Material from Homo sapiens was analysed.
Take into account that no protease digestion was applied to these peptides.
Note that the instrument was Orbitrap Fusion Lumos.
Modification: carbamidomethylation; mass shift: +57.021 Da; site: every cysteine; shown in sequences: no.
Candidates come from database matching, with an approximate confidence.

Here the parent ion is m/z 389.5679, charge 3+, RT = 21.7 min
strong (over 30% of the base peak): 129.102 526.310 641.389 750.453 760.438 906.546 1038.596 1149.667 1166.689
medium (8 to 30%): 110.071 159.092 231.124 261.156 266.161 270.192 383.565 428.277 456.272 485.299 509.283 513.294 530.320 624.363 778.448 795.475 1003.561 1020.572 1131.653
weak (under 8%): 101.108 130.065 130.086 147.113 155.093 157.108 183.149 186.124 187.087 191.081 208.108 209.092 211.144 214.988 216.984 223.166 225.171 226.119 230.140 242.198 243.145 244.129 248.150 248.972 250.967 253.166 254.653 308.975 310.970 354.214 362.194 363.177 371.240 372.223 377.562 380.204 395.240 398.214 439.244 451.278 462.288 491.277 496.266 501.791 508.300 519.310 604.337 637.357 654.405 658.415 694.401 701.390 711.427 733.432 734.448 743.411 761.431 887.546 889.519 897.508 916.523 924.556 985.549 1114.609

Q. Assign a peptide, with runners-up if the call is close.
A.
1. RLWGKHKNK (confidence 99%)

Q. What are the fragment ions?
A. 1166.69 -> precursor; 129.10 -> y1-H2O; 641.39 -> b5; 526.31 -> y4; 906.55 -> b7; 760.44 -> b6-H2O; 750.45 -> a6; 513.29 -> b4; 1003.56 -> b8-NH3; 428.28 -> a3; 266.16 -> int(KH); 778.45 -> b6; 261.16 -> y2; 110.07 -> imm. H; 509.28 -> y4-NH3; 383.57 -> precursor-H2O^3; 485.30 -> a4; 624.36 -> b5-NH3; 456.27 -> b3; 270.19 -> b2; 159.09 -> imm. W; 130.09 -> y1-NH3; 147.11 -> y1; 242.20 -> a2; 186.12 -> int(GK); 501.79 -> b8-H2O^2; 889.52 -> b7-NH3; 253.17 -> b2-NH3; 244.13 -> y2-NH3; 711.43 -> y6; 508.30 -> y4-H2O; 243.15 -> y2-H2O; 897.51 -> y7; 372.22 -> y3-NH3; 380.20 -> int(HKN); 654.41 -> y5; 371.24 -> y3-H2O; 496.27 -> b4-NH3; 439.24 -> b3-NH3; 694.40 -> y6-NH3; 451.28 -> int(GKHK); 101.11 -> imm. K

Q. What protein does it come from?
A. ETS-related transcription factor Elf-1 (ELF1, P32519), residues 248 to 256.